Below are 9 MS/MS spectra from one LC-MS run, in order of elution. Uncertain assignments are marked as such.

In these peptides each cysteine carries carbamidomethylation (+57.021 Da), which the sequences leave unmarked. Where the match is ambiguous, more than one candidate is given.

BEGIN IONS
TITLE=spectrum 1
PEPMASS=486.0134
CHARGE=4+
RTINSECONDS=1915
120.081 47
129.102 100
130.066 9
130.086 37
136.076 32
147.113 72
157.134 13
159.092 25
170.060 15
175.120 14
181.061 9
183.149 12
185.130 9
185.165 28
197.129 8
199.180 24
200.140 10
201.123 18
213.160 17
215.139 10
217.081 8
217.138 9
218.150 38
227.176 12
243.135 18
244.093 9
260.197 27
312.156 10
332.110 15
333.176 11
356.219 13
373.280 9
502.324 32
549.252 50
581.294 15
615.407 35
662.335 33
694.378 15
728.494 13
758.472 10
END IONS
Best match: KVGLGHGNLASMLLSEDAK as its M+1 isotope
Match confidence: 90%
Chemical formula: C83H142N24O27S; Share of listed intensity explained: 43%; Backbone bonds with an ion: 5 of 18
Annotation: 129.10 -> y1-H2O, 130.09 -> y1-NH3, 147.11 -> y1, 200.14 -> y2-H2O, 201.12 -> y2-NH3, 218.15 -> y2, 332.11 -> internal-SED, 333.18 -> y3, 549.25 -> y5, 662.34 -> y6

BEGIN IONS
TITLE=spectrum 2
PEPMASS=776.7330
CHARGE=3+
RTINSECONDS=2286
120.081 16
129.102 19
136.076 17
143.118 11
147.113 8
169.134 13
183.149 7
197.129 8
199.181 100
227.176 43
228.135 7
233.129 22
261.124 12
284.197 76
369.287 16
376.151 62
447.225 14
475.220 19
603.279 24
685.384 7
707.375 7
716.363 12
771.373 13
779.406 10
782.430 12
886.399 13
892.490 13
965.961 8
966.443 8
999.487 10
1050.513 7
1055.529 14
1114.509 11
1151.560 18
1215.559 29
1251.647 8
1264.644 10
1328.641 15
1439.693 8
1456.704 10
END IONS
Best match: LIGLPYDVQITDIDYM[Oxidation]EGKK as its M+1 isotope
Match confidence: 99%
Chemical formula: C105H167N23O34S; Share of listed intensity explained: 78%; Backbone bonds with an ion: 11 of 19
Annotation: 129.10 -> y1-H2O, 136.08 -> imm. Y, 147.11 -> y1, 199.18 -> a2, 227.18 -> b2, 228.14 -> internal-VQ, 233.13 -> internal-PY-CO, 261.12 -> internal-PY, 284.20 -> b3, 376.15 -> internal-PYD, 475.22 -> internal-PYDV, 603.28 -> internal-PYDVQ, 707.38 -> y6-CH4SO, 716.36 -> internal-PYDVQI, 771.37 -> y6, 886.40 -> y7, 965.96 -> y16++, 999.49 -> y8, 1050.51 -> y9-CH4SO, 1114.51 -> y9, 1151.56 -> y10-CH4SO, 1215.56 -> y10, 1264.64 -> y11-CH4SO, 1328.64 -> y11, 1456.70 -> y12

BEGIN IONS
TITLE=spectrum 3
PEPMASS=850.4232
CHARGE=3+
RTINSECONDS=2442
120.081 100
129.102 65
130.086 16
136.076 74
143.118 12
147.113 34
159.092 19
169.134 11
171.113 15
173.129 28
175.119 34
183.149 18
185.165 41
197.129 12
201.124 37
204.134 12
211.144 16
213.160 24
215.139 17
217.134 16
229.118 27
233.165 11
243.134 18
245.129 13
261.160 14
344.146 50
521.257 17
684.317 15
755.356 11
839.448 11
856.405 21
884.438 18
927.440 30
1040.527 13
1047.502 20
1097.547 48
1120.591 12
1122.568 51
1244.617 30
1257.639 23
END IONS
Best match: KVYVIGSCGFDSIPADMGVLYTR as its M+1 isotope
Match confidence: 60%
Annotation: 120.08 -> imm. F, 136.08 -> imm. Y, 175.12 -> y1, 211.14 -> b2-NH3, 839.45 -> y7, 1122.57 -> y10

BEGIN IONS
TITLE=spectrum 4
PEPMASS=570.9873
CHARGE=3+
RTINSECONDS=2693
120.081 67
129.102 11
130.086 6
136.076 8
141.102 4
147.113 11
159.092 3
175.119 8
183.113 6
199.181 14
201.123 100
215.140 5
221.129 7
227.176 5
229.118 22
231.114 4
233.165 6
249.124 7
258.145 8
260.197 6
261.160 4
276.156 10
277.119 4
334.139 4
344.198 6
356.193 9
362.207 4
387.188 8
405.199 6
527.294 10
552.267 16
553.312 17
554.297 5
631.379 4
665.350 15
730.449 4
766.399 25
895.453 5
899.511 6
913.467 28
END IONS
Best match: LIDFALSSMVNSGIIK as its M+3 isotope
Match confidence: 85%
Chemical formula: C77H130N18O23S; Share of listed intensity explained: 28%; Backbone bonds with an ion: 5 of 15
Annotation: 120.08 -> imm. F, 129.10 -> y1-H2O, 130.09 -> y1-NH3, 147.11 -> y1, 199.18 -> a2, 227.18 -> b2, 258.15 -> internal-SGI, 260.20 -> y2, 334.14 -> internal-DFA, 631.38 -> y6, 730.45 -> y7

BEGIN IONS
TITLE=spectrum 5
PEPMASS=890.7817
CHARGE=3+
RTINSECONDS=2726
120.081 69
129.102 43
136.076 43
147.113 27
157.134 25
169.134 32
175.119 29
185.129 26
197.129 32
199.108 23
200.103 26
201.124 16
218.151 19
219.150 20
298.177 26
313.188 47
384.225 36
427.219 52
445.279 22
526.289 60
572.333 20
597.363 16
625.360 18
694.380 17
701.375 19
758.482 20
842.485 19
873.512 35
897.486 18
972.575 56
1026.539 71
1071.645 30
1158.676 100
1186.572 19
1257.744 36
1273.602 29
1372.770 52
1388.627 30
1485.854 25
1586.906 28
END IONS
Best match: LAQAISVIEQEVDSCPEVEHFLR as its M+1 isotope
Match confidence: 90%
Chemical formula: C116H185N31O39S; Share of listed intensity explained: 32%; Backbone bonds with an ion: 10 of 22
Annotation: 120.08 -> imm. F, 157.13 -> a2, 175.12 -> y1, 185.13 -> b2, 313.19 -> b3, 384.23 -> b4, 572.33 -> y4, 701.38 -> y5, 1026.54 -> y8, 1186.57 -> y9, 1273.60 -> y10, 1388.63 -> y11

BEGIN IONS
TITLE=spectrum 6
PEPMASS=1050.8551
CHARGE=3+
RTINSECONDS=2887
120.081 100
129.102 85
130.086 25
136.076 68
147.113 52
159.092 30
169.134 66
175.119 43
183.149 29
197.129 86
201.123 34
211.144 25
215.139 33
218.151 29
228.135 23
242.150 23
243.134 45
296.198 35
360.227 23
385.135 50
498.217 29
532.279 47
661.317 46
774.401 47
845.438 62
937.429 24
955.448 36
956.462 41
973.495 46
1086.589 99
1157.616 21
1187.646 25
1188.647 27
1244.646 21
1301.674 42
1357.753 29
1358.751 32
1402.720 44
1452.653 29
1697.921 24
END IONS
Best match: ELLSSYDFPGDDIPVVTGSALQALEGDAAAK as its M+1 isotope
Match confidence: 99%
Chemical formula: C139H217N33O50; Share of listed intensity explained: 87%; Backbone bonds with an ion: 16 of 30
Annotation: 120.08 -> imm. F, 129.10 -> y1-H2O, 130.09 -> y1-NH3, 136.08 -> imm. Y, 147.11 -> y1, 169.13 -> internal-PV-CO, 183.15 -> internal-IP-CO, 197.13 -> internal-PV, 201.12 -> y2-NH3, 211.14 -> internal-IP, 215.14 -> a2, 218.15 -> y2, 242.15 -> internal-LQ, 243.13 -> b2, 296.20 -> internal-PVV, 360.23 -> y4, 385.14 -> internal-PGDD, 498.22 -> internal-PGDDI, 532.28 -> y6, 661.32 -> y7, 774.40 -> y8, 845.44 -> y9, 937.43 -> b8-H2O, 955.45 -> b8, 956.46 -> y10-NH3, 973.50 -> y10, 1086.59 -> y11, 1157.62 -> y12, 1244.65 -> y13, 1301.67 -> y14, 1402.72 -> y15, 1452.65 -> b13, 1697.92 -> y18

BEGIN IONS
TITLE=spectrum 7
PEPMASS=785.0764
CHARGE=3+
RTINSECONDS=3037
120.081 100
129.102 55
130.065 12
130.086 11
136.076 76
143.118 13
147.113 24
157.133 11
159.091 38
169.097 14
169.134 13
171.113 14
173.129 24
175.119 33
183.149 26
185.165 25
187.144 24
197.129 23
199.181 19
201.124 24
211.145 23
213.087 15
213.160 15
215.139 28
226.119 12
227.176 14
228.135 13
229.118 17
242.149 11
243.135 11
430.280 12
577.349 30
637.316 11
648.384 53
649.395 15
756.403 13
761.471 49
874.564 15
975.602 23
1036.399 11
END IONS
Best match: ITSCCTTPDVELTLLAFALAR as its M+1 isotope
Match confidence: 90%
Chemical formula: C102H170N26O33S2; Share of listed intensity explained: 52%; Backbone bonds with an ion: 9 of 20
Annotation: 120.08 -> imm. F, 175.12 -> y1, 187.14 -> a2, 197.13 -> b2-H2O, 199.18 -> internal-LL-CO, 201.12 -> internal-VE-CO, 213.09 -> internal-PD, 215.14 -> b2, 227.18 -> internal-LL, 229.12 -> internal-VE, 243.14 -> internal-EL, 430.28 -> y4, 577.35 -> y5, 648.38 -> y6, 761.47 -> y7, 874.56 -> y8, 975.60 -> y9, 1036.40 -> b9

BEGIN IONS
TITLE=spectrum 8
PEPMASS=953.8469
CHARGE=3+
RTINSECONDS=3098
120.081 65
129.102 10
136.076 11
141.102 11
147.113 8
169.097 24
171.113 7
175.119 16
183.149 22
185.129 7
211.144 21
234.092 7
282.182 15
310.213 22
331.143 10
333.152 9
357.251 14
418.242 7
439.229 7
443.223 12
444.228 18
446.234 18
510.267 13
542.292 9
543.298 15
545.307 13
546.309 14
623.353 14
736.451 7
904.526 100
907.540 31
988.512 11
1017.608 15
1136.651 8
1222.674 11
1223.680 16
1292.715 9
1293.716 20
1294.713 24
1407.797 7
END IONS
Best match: DNPLVIGLGEGENFIASDIPAIIAYTR as its M+1 isotope
Match confidence: 50%
Annotation: 120.08 -> imm. F, 136.08 -> imm. Y, 175.12 -> y1, 282.18 -> internal-IPA, 310.21 -> internal-PLV, 439.23 -> y3, 510.27 -> y4, 623.35 -> y5, 904.53 -> y8, 1017.61 -> y9

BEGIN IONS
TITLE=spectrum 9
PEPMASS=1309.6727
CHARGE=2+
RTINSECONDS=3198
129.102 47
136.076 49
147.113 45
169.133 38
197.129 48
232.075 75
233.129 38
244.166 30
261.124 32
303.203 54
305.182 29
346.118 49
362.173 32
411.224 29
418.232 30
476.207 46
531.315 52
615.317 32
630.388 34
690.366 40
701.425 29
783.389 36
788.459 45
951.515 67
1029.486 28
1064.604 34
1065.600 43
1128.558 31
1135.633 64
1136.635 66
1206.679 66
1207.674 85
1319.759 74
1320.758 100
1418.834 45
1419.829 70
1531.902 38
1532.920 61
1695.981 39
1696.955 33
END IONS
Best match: ACNPYTNTYLVLAAIYSAVLDGVK as its M+2 isotope
Match confidence: 95%
Competing matches: ACNPYTN[Deamidated]TYLVLAAIYSAVLDGVK as its M+1 isotope, 5%
Chemical formula: C119H186N28O36S; Share of listed intensity explained: 72%; Backbone bonds with an ion: 16 of 23
Annotation (top candidate): 129.10 -> y1-H2O, 136.08 -> imm. Y, 147.11 -> y1, 232.08 -> b2, 233.13 -> internal-PY-CO, 261.12 -> internal-PY, 303.20 -> y3, 346.12 -> b3, 362.17 -> internal-PYT, 418.23 -> y4, 531.32 -> y5, 630.39 -> y6, 701.43 -> y7, 788.46 -> y8, 951.52 -> y9, 1064.60 -> y10, 1065.60 -> y10 isotope, 1135.63 -> y11, 1136.64 -> y11 isotope, 1206.68 -> y12, 1207.67 -> y12 isotope, 1319.76 -> y13, 1320.76 -> y13 isotope, 1418.83 -> y14, 1419.83 -> y14 isotope, 1531.90 -> y15

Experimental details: Protein cleavage by trypsin. Setup: Q Exactive HF, HCD.